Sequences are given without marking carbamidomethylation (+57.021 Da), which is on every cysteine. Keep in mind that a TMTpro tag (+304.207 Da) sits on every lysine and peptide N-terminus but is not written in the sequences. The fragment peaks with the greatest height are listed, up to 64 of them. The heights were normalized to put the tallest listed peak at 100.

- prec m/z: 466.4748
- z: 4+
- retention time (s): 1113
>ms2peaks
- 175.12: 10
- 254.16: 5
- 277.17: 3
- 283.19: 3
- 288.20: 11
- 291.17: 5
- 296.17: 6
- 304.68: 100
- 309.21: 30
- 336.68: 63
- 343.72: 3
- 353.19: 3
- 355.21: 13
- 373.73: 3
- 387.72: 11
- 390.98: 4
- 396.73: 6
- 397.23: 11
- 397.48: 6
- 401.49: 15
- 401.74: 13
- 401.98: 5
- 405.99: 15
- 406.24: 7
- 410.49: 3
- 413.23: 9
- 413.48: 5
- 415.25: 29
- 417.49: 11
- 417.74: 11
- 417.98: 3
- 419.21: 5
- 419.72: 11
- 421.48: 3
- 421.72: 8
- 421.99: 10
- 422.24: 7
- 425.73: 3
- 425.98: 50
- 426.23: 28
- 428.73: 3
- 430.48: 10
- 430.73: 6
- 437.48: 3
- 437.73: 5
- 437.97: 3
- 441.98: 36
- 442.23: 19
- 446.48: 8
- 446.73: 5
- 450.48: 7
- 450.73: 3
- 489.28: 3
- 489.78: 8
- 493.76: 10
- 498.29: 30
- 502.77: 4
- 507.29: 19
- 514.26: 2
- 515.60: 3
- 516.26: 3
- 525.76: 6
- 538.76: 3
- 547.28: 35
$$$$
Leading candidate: RRET(+79.97)PS(+79.97)PRPM(+15.99)R (99%)
Molecular formula: C64[13C]7H126N24[15N]2O26P2S | Theoretical neutral mass: 1861.8708 Da | Precursor error: -0.4 ppm | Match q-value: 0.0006 | Precursor neutral mass: 1861.870 Da | Residues the ladder does not order: R1-R2, T4-S6, P7-R8, P9-M10
Peak assignments: 175.12 -> y1, 419.21 -> y3, 336.68 -> y5(2+), 309.21 -> b2(2+), 373.73 -> b3(2+), 355.21 -> y3-CH4SO, 304.68 -> y5-CH4SO(2+), 419.72 -> y7-H3PO4(2+), 415.25 -> b4-H3PO4(2+), 547.28 -> b6-H3PO4(2+), 441.98 -> prec-H3PO4(4+), 450.48 -> prec-CH4SO(4+), 442.23 -> prec-H3PO4(4+) isotope, 450.73 -> prec-CH4SO(4+) isotope

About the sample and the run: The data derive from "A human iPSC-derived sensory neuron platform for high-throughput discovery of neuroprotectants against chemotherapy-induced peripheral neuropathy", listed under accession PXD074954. Species of origin: Homo sapiens. SDS lysis, reduction/alkylation, methanol/chloroform precipitation, Lys-C/trypsin digestion, Fe-NTA phosphopeptide enrichment, TMTpro 18plex labelling, high-pH reversed-phase fractionation into 24 fractions, LC-MS/MS on Orbitrap Ascend. Conditions of this sample: run type: fraction series; extract: Fe-NTA phosphopeptide enrichment; fraction: 7. The enzyme used for digestion was trypsin. Spectra were recorded on Orbitrap Ascend using HCD fragmentation.